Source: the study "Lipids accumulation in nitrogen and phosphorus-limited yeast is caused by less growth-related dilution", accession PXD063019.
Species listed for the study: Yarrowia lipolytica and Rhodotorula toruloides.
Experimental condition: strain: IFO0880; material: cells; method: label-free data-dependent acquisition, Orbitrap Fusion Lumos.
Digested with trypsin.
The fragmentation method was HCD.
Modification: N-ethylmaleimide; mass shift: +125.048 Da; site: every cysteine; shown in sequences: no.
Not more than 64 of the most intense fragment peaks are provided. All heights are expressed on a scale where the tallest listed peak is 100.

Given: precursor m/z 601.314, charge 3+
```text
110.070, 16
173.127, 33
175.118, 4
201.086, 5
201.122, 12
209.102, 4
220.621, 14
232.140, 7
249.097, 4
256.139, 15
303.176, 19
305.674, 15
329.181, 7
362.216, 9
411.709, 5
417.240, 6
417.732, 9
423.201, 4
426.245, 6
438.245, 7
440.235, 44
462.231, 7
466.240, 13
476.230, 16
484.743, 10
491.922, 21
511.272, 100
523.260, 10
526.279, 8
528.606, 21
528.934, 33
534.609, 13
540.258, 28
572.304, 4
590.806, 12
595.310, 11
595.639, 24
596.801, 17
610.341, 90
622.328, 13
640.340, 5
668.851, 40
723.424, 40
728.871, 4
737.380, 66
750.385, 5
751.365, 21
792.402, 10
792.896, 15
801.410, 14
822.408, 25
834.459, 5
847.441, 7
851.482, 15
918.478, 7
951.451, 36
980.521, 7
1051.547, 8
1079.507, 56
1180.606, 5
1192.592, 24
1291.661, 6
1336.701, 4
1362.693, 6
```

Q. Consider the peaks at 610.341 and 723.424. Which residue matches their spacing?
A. The step is 113.083; leucine or isoleucine (L/I) has residue mass 113.084 and matches it.

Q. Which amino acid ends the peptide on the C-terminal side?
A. Arginine (R).

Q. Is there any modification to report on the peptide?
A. No modifications to list.

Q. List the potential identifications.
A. SIQHGVEAEQLVAHAGR (firm, 99%)

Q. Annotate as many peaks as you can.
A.
  110.070 imm. H
  173.127 a2
  175.118 y1
  201.086 int EA
  201.122 b2
  209.102 int AH
  220.621 y4^2
  232.140 y2
  256.139 y5^2
  303.176 y3
  305.674 y6^2
  329.181 b3
  362.216 y7^2
  411.709 b8^2
  417.732 y8-NH3^2
  426.245 y8^2
  438.245 a4
  440.235 y4
  466.240 b4
  476.230 b9^2
  491.922 y14^3
  511.272 y5
  523.260 b5
  526.279 y10^2
  534.609 y15^3
  540.258 b10^2
  572.304 y16^3
  590.806 y11^2
  595.310 precursor-H2O^3
  595.639 precursor-NH3^3
  596.801 b11^2
  610.341 y6
  622.328 b6
  640.340 y12^2
  668.851 y13^2
  723.424 y7
  728.871 y14-NH3^2
  737.380 y14^2
  750.385 b14^2
  751.365 b7
  792.402 y15-H2O^2
  792.896 y15-NH3^2
  801.410 y15^2
  822.408 b8
  834.459 y8-NH3
  851.482 y8
  951.451 b9
  980.521 y9
  1079.507 b10
  1180.606 y11
  1192.592 b11
  1291.661 b12
  1336.701 y13
  1362.693 b13